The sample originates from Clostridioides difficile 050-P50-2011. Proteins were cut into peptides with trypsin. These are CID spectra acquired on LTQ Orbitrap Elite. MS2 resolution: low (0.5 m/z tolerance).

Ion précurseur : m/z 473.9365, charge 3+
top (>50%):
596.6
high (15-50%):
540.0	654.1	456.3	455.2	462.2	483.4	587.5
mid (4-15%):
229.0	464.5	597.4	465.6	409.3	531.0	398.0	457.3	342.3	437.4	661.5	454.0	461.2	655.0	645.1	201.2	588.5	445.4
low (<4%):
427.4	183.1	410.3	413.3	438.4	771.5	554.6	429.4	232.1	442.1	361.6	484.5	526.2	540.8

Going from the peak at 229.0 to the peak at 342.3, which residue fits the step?
The match is leucine or isoleucine (L/I): gap 113.3, residue mass 113.1.

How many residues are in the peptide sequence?
Number of residues: 13.

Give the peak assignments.
229.0 b2, 342.3 b3, 398.0 y11^3, 455.2 b4, 483.4 y9^2, 531.0 y10-H2O^2, 540.0 y10^2, 587.5 y11-H2O^2, 596.6 y11^2, 654.1 y12^2, 771.5 y7

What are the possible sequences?
LDILGHDGPTIIR
How sure: 99%

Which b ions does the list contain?
b2, b3 and b4.